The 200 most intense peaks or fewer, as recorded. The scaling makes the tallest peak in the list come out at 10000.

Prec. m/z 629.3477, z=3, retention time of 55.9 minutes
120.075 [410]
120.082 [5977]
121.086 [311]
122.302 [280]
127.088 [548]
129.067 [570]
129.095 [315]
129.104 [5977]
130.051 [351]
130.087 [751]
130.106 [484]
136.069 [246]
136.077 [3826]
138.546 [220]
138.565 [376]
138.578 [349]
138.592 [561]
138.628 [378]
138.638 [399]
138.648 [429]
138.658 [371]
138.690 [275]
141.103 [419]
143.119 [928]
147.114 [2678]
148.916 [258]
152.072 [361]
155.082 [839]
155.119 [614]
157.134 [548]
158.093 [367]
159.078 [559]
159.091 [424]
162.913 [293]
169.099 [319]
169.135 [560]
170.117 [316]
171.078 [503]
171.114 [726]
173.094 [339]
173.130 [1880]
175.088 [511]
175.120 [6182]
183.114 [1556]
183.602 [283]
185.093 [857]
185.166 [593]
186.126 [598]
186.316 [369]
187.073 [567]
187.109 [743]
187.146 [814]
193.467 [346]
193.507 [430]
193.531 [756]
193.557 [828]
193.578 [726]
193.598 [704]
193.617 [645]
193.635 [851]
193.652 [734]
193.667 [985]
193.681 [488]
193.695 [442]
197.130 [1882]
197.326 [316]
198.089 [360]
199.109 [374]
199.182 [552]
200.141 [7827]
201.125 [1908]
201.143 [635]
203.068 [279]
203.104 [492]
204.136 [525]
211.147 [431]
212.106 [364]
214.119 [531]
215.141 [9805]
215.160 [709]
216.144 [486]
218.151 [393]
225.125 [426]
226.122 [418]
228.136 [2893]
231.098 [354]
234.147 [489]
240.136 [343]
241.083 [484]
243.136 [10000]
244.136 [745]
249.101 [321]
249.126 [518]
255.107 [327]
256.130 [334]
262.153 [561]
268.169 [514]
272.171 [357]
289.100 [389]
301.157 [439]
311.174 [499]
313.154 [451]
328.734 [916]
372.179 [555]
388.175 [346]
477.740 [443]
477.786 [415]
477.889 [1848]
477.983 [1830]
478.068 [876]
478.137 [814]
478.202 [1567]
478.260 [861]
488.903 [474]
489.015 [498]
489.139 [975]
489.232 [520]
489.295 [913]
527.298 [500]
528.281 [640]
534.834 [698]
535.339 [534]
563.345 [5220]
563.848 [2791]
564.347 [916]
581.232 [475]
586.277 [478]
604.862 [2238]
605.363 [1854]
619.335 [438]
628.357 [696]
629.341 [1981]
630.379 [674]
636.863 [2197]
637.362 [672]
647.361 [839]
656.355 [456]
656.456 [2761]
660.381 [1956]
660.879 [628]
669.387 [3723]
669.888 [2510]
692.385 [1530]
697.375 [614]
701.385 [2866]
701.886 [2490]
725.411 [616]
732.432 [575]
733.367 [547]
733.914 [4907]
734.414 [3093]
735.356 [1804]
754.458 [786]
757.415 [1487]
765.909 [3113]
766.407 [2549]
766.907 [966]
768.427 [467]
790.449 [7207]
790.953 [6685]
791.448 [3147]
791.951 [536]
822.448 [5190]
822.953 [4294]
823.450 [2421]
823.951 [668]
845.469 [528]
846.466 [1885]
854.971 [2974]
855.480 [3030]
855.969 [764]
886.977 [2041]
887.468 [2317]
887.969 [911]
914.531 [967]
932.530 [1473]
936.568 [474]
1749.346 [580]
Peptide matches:
* IELEEM[+15.9949]GPSLDLVLRR (99%)
Calculated mass: 1884.9979 Da
Matched intensity: 47%
Organism: Homo sapiens
Measured neutral mass: 1885.021 Da
Order not fixed by the main ion series: P8-D11, L12-R15
Fragment assignments:
mz,ion
175.120,y1
656.456,y5
328.734,y5^2
534.834,y9^2
563.345,y10^2
636.863,y11^2
701.385,y12^2
765.909,y13^2
822.448,y14^2
886.977,y15^2
243.136,b2
158.093,y1-NH3
754.458,y6-NH3
604.862,y11-CH4SO^2
669.387,y12-CH4SO^2
692.385,y12-H2O^2
790.449,y14-CH4SO^2
854.971,y15-CH4SO^2
225.125,b2-H2O
215.141,a2
629.341,precursor^3
372.179,int(ELE)
216.144,a2+i
244.136,b2+i
535.339,y9^2+i
563.848,y10^2+i
564.347,y10^2+2i
605.363,y11-CH4SO^2+i
637.362,y11^2+i
669.888,y12-CH4SO^2+i
701.886,y12^2+i
766.407,y13^2+i
766.907,y13^2+2i
790.953,y14-CH4SO^2+i
791.448,y14-CH4SO^2+2i
791.951,y14-CH4SO^2+3i
822.953,y14^2+i
823.450,y14^2+2i
823.951,y14^2+3i
855.480,y15-CH4SO^2+i

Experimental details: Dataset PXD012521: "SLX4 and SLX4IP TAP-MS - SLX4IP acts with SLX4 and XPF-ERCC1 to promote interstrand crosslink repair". Source organism: Homo sapiens. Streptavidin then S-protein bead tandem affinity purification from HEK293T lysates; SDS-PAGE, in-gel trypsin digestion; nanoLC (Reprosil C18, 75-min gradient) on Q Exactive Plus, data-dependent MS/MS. Experimental condition: strain: HEK293T; material: cells; genotype: stable expression of C-terminal SFB-tagged SLX4IP; treatment: untreated; extract: tandem affinity purification (streptavidin and S-protein beads). Proteolytic enzyme: trypsin. MS2 fragmentation method: HCD.